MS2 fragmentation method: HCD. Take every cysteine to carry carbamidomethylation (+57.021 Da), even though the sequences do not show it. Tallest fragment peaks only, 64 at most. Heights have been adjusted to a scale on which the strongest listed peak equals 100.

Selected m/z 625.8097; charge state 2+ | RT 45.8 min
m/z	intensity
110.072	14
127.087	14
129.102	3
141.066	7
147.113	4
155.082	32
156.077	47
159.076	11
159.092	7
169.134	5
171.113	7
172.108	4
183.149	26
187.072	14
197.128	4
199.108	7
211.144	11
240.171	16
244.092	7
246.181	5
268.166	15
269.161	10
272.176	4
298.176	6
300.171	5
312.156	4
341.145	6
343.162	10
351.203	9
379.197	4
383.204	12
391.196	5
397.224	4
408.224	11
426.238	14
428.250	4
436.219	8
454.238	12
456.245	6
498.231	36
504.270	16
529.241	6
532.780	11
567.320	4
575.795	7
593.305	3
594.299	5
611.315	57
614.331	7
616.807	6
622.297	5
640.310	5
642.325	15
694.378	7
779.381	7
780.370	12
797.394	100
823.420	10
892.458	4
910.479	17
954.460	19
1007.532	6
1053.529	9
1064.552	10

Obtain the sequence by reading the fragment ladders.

The 2+ precursor ion, m/z 625.8097, has neutral mass 1249.605 Da.

The y ladder begins at 19.018 (water plus a proton) and is read from the C-terminus:
y1 156.077: +137.059 = H
y2 269.161: +113.084 = L/I
y3 383.204: +114.043 = N
y4 498.231: +115.027 = D
y5 611.315: +113.084 = L/I
y6 797.394: +186.079 = W
y7 910.479: +113.085 = L/I
y8 1007.532: +97.053 = P
y9 1064.552: +57.020 = G
From: last y ion; to: whole peptide (MH+); difference: 186.06 = perhaps W, or A + D, or E + G (order unknown)

The b-ion series, read from the N-terminus, with a start of 1.007 (one proton):
b(n) 187.072: +186.065 = perhaps W, or A + D, or E + G (order unknown)
b(n) 244.092: +57.020 = G
b(n) 341.145: +97.053 = P
b(n) 640.310: +299.165 = perhaps L/I + W (order unknown)

That gives (186.065 Da)GPLWLDNLH; these steps do not settle the rest. Mass does not tell L from I, so L stands for either.

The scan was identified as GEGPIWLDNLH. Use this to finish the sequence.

186.065: GE, 186.064 by calculation
Peptide mass: 1249.609 Da (calculated).

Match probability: 0.99
Annotated peaks:
immonium H: 110.072
internal GP-CO: 127.087
internal GP: 155.082
y1: 156.077
a2: 159.076
immonium W: 159.092
internal PI-CO: 183.149
b2: 187.072
internal PI: 211.144
b3: 244.092
internal GPI: 268.166
y2: 269.161
internal IW-CO: 272.176
internal IW: 300.171
b4: 341.145
internal LDN: 343.162
y3: 383.204
internal PIW: 397.224
b5-H2O: 436.219
internal LDNL: 456.245
y4: 498.231
y8^2: 504.270
internal WLDN: 529.241
y9^2: 532.780
y5-H2O: 593.305
y5: 611.315
prec-H2O^2: 616.807
b6-H2O: 622.297
b6: 640.310
y6-H2O: 779.381
y6-NH3: 780.370
y6: 797.394
y7: 910.479
y8: 1007.532
y9: 1064.552